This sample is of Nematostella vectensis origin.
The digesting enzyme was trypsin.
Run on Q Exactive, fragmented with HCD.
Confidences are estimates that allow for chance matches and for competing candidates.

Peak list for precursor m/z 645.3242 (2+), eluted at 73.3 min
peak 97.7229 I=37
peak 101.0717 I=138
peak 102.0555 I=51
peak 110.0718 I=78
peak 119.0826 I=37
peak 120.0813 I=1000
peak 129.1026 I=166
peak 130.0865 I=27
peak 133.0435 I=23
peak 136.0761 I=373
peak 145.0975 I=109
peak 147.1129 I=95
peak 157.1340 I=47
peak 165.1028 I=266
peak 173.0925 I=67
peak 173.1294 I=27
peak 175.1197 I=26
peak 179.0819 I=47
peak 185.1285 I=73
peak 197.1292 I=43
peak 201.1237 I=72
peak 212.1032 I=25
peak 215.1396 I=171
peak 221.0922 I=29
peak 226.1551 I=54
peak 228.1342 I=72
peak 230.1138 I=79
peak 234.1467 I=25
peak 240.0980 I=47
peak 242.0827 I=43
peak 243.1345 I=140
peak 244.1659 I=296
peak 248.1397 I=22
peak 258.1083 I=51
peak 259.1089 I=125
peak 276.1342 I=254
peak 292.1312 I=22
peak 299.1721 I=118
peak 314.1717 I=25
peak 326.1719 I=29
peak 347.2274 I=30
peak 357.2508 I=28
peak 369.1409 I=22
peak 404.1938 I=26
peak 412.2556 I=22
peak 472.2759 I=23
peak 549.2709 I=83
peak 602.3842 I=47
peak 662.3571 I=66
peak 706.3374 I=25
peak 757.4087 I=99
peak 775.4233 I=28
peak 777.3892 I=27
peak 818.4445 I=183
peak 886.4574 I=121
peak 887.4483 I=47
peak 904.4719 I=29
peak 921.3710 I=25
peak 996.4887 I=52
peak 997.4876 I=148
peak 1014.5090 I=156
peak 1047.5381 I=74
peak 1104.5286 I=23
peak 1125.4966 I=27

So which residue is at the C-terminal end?
Lysine, K.

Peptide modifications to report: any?
No reportable modification.

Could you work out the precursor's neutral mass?
It is 1288.634 Da, since (m/z − 1.00728) × 2 gives that value.

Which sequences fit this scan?
FQQEIGDDLPK
Reliability: 0.99
Lower-ranked matches: n/a

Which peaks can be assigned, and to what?
101.0717,imm Q
102.0555,imm E
120.0813,imm F
129.1026,y1-18
130.0865,y1-17
147.1129,y1
215.1396,int. EI-28
226.1551,y2-18
230.1138,int. QE-28
240.0980,int. QE-18
243.1345,int. EI
244.1659,y2
248.1397,a2
258.1083,int. QE
259.1089,b2-17
276.1342,b2
326.1719,int. DLP
357.2508,y3
404.1938,b3
472.2759,y4
757.4087,y7
886.4574,y8
997.4876,y9-17
1014.5090,y9

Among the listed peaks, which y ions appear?
y1, y2, y3, y4, y7, y8 and y9.

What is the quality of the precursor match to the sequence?
Calculation gives m/z 645.3222, hence an error of +3.0 ppm.

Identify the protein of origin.
phosphoenolpyruvate carboxykinase (GTP) (NEMVEDRAFT_v1g166171, A7S417), residues 600 to 610.